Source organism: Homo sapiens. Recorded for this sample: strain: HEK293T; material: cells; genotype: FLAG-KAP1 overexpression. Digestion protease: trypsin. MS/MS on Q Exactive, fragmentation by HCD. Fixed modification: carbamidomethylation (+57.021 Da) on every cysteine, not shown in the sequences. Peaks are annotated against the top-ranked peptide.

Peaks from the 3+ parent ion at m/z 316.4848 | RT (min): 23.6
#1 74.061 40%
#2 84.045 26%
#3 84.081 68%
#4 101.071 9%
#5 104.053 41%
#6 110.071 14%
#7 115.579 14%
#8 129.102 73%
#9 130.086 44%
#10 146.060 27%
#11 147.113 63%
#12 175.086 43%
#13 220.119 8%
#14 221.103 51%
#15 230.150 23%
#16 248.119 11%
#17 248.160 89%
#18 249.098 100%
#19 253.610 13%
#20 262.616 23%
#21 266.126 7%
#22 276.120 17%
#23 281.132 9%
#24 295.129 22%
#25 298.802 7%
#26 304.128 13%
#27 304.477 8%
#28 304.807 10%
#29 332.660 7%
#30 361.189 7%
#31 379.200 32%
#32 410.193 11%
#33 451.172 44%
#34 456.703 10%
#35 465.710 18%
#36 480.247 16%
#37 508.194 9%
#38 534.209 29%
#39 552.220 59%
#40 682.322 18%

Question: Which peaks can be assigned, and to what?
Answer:
147.113  y1 +K
74.061  y1(2+)
248.160  y2 +T
379.200  y3 +M
480.247  y4 +T
682.322  y5 +W[Oxidation]
410.193  y6(2+) +H
266.126  b2 +QH
129.102  y1-H2O
130.086  y1-NH3
230.150  y2-H2O
115.579  y2-H2O(2+)
361.189  y3-H2O
332.660  y5-H2O(2+)
248.119  b2-H2O
249.098  b2-NH3
451.172  b3-NH3
552.220  b4-NH3
276.120  b4-H2O(2+)
101.071  a1
304.128  internal-W[Oxidation]T
84.045  imm(Q-NH3)
84.081  imm(K-NH3)
104.053  imm(M)
110.071  imm(H)

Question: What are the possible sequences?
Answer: QHW[Oxidation]TMTK
Probability: 90%
Alternatives: -

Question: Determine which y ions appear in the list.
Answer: y1, y2, y3, y4, y5 and y6.